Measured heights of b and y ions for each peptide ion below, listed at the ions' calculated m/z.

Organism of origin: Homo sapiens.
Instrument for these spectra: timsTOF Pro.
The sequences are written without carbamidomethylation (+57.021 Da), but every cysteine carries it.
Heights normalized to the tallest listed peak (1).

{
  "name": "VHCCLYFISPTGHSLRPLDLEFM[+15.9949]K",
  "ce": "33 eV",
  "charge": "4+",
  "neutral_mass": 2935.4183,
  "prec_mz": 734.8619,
  "x": [221.11, 237.13, 294.15, 335.64, 397.17, 417.18, 441.22, 456.23, 490.71, 504.76, 547.25, 557.20, 570.26, 582.81, 590.77, 639.35, 670.28, 682.87, 683.34, 689.82, 718.33, 751.40, 779.91, 786.86, 798.37, 830.37, 830.43, 833.34, 878.96, 922.47, 979.01, 980.41, 1008.51, 1052.55, 1070.03, 1093.50, 1134.08, 1164.61, 1180.53, 1184.09, 1190.62, 1270.64, 1435.65],
  "y": [0.094, 0.277, 0.103, 0.133, 0.183, 0.217, 0.332, 0.146, 0.343, 0.185, 0.268, 0.366, 0.085, 0.174, 0.259, 0.229, 0.627, 0.128, 0.227, 0.064, 0.183, 0.245, 0.172, 0.101, 0.112, 0.076, 0.302, 1.000, 0.982, 0.769, 0.462, 0.709, 0.103, 0.300, 0.137, 0.224, 0.119, 0.027, 0.121, 0.050, 0.092, 0.071, 0.108],
  "ann": ["y3^2+", "b2", "y2", "b5^2+", "b3", "b6^2+", "y3", "y7^2+", "b7^2+", "y8^2+", "b8^2+", "b4", "y4", "y9^2+", "b9^2+", "y10^2+", "b5", "y11^2+", "y5", "b11^2+", "b12^2+", "y12^2+", "y13^2+", "b13^2+", "y6", "b14^2+", "y14^2+", "b6", "y15^2+", "y16^2+", "y17^2+", "b7", "y8", "y18^2+", "b18^2+", "b8", "y19^2+", "y9", "b9", "b20^2+", "y20^2+", "y21^2+", "b12"]
}

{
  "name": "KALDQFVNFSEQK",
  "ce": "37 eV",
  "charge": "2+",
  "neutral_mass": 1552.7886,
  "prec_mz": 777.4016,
  "x": [313.22, 404.21, 428.25, 491.25, 556.31, 638.31, 703.38, 752.36, 802.45, 851.43, 916.49, 998.49, 1063.56, 1126.55, 1150.59, 1241.58, 1279.63, 1354.66, 1425.70],
  "y": [0.457, 0.522, 0.870, 0.424, 0.848, 1.000, 0.467, 0.533, 0.772, 0.446, 0.522, 0.109, 0.326, 0.120, 0.261, 0.576, 0.109, 0.217, 0.315],
  "ann": ["b3", "y3", "b4", "y4", "b5", "y5", "b6", "y6", "b7", "y7", "b8", "y8", "b9", "y9", "b10", "y10", "b11", "y11", "y12"]
}

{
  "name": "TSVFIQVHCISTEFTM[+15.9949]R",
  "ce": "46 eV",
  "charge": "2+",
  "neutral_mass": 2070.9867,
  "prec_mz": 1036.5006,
  "x": [288.16, 322.15, 423.20, 435.22, 548.31, 676.37, 775.43, 800.36, 887.39, 912.49, 1000.48, 1072.52, 1160.51, 1185.61, 1297.57],
  "y": [0.397, 0.562, 0.973, 1.000, 0.685, 1.000, 0.219, 0.521, 0.589, 0.863, 0.151, 0.288, 0.329, 0.891, 0.288],
  "ann": ["b3", "y2", "y3", "b4", "b5", "b6", "b7", "y6", "y7", "b8", "y8", "b9", "y9", "b10", "y10"]
}

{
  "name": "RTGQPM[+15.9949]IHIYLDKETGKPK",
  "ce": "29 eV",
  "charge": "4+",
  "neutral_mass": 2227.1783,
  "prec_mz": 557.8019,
  "x": [244.17, 429.28, 443.24, 469.24, 530.33, 607.31, 659.37, 663.85, 687.32, 721.37, 787.47, 800.41, 902.49, 937.47, 1015.58, 1178.64],
  "y": [0.531, 0.469, 0.623, 0.577, 0.215, 0.539, 0.108, 1.000, 0.431, 0.531, 0.454, 0.423, 0.208, 0.292, 0.085, 0.185],
  "ann": ["y2", "y4", "b4", "b8^2+", "y5", "b10^2+", "y6", "b11^2+", "b6", "b12^2+", "y7", "b7", "y8", "b8", "y9", "y10"]
}

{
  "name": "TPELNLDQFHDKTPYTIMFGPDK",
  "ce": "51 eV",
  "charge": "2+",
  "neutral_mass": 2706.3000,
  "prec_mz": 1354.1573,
  "x": [359.19, 416.21, 563.28, 694.32, 783.39, 908.45, 1269.62],
  "y": [0.276, 1.000, 0.974, 0.460, 0.158, 0.132, 0.276],
  "ann": ["y3", "y4", "y5", "y6", "b7", "y8", "y11"]
}

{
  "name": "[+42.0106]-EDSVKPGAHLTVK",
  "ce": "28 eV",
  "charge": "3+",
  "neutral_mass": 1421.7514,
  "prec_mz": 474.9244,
  "x": [246.18, 287.09, 299.19, 347.23, 349.67, 363.22, 374.12, 411.75, 460.31, 473.19, 475.79, 482.23, 568.84, 597.37, 601.28, 626.36, 638.83, 668.41, 698.34, 725.43, 822.48, 826.39, 950.58, 963.45],
  "y": [0.321, 0.327, 0.412, 0.121, 0.412, 0.467, 0.164, 0.527, 0.339, 0.309, 0.321, 0.430, 0.200, 0.260, 0.164, 0.358, 0.291, 0.297, 0.315, 0.540, 1.000, 0.073, 0.146, 0.291],
  "ann": ["y2", "b2", "y5^2+", "y3", "b6^2+", "y7^2+", "b3", "y8^2+", "y4", "b4", "y9^2+", "b9^2+", "y11^2+", "y5", "b5", "y12^2+", "b12^2+", "y6", "b6", "y7", "y8", "b8", "y9", "b9"]
}

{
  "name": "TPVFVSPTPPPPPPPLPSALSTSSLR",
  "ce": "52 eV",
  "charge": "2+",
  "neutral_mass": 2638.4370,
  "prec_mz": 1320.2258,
  "x": [375.24, 445.24, 544.31, 563.31, 631.34, 650.35, 829.45, 926.50, 1314.71, 1325.74],
  "y": [0.536, 0.348, 0.750, 0.357, 1.000, 0.303, 0.616, 0.098, 0.188, 0.268],
  "ann": ["y3", "b4", "b5", "y5", "b6", "y6", "b8", "b9", "b13", "y13"]
}

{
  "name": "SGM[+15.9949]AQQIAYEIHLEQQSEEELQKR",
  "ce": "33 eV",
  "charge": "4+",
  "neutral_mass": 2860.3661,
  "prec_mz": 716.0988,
  "x": [292.10, 303.21, 337.20, 363.13, 431.27, 491.19, 544.36, 573.79, 619.25, 732.33, 802.44, 803.37, 827.41, 883.96, 931.48, 948.48, 1018.52, 1030.01, 1065.53, 1095.48, 1146.57, 1186.10, 1274.63, 1516.76],
  "y": [1.000, 0.571, 0.867, 0.755, 0.592, 0.521, 0.102, 0.531, 0.877, 0.214, 0.531, 0.602, 0.643, 0.755, 0.245, 0.612, 0.561, 0.337, 0.265, 0.592, 0.449, 0.755, 0.214, 0.265],
  "ann": ["b3", "y2", "y5^2+", "b4", "y3", "b5", "y4", "y9^2+", "b6", "b7", "y6", "b8", "y13^2+", "y14^2+", "y7", "y15^2+", "y8", "y16^2+", "y17^2+", "b10", "y9", "y19^2+", "y10", "y12"]
}

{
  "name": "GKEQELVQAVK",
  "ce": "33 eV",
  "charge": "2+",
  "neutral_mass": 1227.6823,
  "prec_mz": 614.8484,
  "x": [315.17, 317.22, 443.22, 445.28, 544.35, 572.27, 657.43, 685.35, 784.42, 786.47, 912.48, 914.53, 983.52, 1043.57, 1082.58],
  "y": [0.428, 0.174, 0.447, 1.000, 0.447, 0.751, 0.671, 0.217, 0.360, 0.360, 0.168, 0.876, 0.298, 0.230, 0.211],
  "ann": ["b3", "y3", "b4", "y4", "y5", "b5", "y6", "b6", "b7", "y7", "b8", "y8", "b9", "y9", "b10"]
}

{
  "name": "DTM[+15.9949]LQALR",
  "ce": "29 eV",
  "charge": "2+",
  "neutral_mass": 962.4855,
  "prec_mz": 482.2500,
  "x": [288.20, 359.24, 364.12, 487.30, 600.38, 605.26, 747.42, 789.38],
  "y": [0.457, 0.696, 0.609, 0.783, 1.000, 0.489, 0.609, 0.457],
  "ann": ["y2", "y3", "b3", "y4", "y5", "b5", "y6", "b7"]
}

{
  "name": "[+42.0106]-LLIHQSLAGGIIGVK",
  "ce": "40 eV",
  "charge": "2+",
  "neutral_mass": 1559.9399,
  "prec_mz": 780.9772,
  "x": [246.18, 269.19, 303.20, 382.27, 416.29, 519.33, 529.37, 586.39, 643.41, 647.39, 714.45, 734.42, 827.53, 847.50, 914.57, 918.54, 975.56, 1032.58, 1042.63, 1145.67, 1179.68, 1258.75, 1292.77, 1315.77],
  "y": [0.219, 0.375, 1.000, 0.251, 0.514, 0.315, 0.183, 0.267, 0.375, 0.418, 0.143, 0.422, 0.116, 0.044, 0.366, 0.199, 0.223, 0.251, 0.227, 0.040, 0.040, 0.155, 0.135, 0.147],
  "ann": ["y2", "b2", "y3", "b3", "y4", "b4", "y5", "y6", "y7", "b5", "y8", "b6", "y9", "b7", "y10", "b8", "b9", "b10", "y11", "b11", "y12", "b12", "y13", "b13"]
}

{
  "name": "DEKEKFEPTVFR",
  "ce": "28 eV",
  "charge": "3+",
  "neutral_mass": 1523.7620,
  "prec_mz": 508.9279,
  "x": [310.18, 322.19, 421.26, 502.21, 522.30, 619.36, 630.31, 748.40, 906.42, 1023.56],
  "y": [0.707, 0.321, 0.697, 0.468, 1.000, 0.615, 0.404, 0.321, 0.101, 0.560],
  "ann": ["y5^2+", "y2", "y3", "b4", "y4", "y5", "b5", "y6", "b7", "y8"]
}

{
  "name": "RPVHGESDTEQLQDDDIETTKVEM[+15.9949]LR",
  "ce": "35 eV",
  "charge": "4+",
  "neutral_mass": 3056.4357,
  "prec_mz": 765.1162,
  "x": [274.16, 288.20, 338.68, 353.23, 382.20, 435.24, 439.71, 490.23, 490.29, 497.27, 547.31, 554.75, 561.79, 564.28, 618.34, 618.78, 663.35, 675.33, 676.35, 733.36, 739.36, 763.38, 790.88, 791.44, 796.87, 854.91, 878.41, 892.49, 911.45, 911.90, 975.48, 979.46, 993.54, 1032.96, 1040.00, 1083.48, 1090.52, 1108.50, 1122.58, 1148.04, 1191.55, 1235.67, 1349.64],
  "y": [0.266, 0.229, 0.344, 0.232, 0.273, 0.125, 0.697, 0.344, 0.158, 0.118, 0.148, 0.444, 0.189, 0.108, 0.189, 1.000, 0.151, 0.205, 0.202, 0.215, 0.155, 0.135, 0.320, 0.148, 0.286, 0.495, 0.128, 0.232, 0.387, 0.148, 0.118, 0.168, 0.232, 0.151, 0.084, 0.155, 0.229, 0.182, 0.111, 0.192, 0.074, 0.226, 0.104],
  "ann": ["b5^2+", "y2", "b6^2+", "b3", "b7^2+", "y3", "b8^2+", "b9^2+", "b4", "y8^2+", "b5", "b10^2+", "y9^2+", "y4", "y10^2+", "b11^2+", "y5", "b12^2+", "b6", "y12^2+", "b13^2+", "b7", "y13^2+", "y6", "b14^2+", "y14^2+", "b8", "y7", "y15^2+", "b16^2+", "y16^2+", "b9", "y8", "b18^2+", "y17^2+", "b19^2+", "y18^2+", "b10", "y9", "y19^2+", "y20^2+", "y10", "b12"]
}

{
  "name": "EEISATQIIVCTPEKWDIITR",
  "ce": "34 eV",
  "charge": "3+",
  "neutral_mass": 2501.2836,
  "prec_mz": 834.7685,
  "x": [259.09, 276.17, 372.18, 459.21, 502.33, 530.25, 579.32, 617.36, 629.84, 631.29, 709.86, 759.35, 759.39, 803.44, 815.93, 872.44, 872.48, 931.54, 936.51, 985.52, 987.03, 1000.99, 1022.55, 1066.06, 1114.07, 1122.61, 1157.63, 1258.68, 1630.86],
  "y": [0.711, 0.310, 0.655, 0.077, 0.148, 0.183, 0.169, 0.331, 0.718, 0.345, 0.472, 0.253, 0.507, 0.169, 0.732, 0.148, 0.528, 0.430, 0.303, 0.155, 0.549, 0.500, 0.578, 1.000, 0.493, 0.338, 0.197, 0.085, 0.310],
  "ann": ["b2", "y2", "b3", "b4", "y4", "b5", "y9^2+", "y5", "y10^2+", "b6", "y11^2+", "b7", "y12^2+", "y6", "y13^2+", "b8", "y14^2+", "y7", "y15^2+", "b9", "y16^2+", "b17^2+", "y17^2+", "y18^2+", "b19^2+", "y19^2+", "y9", "y10", "y13"]
}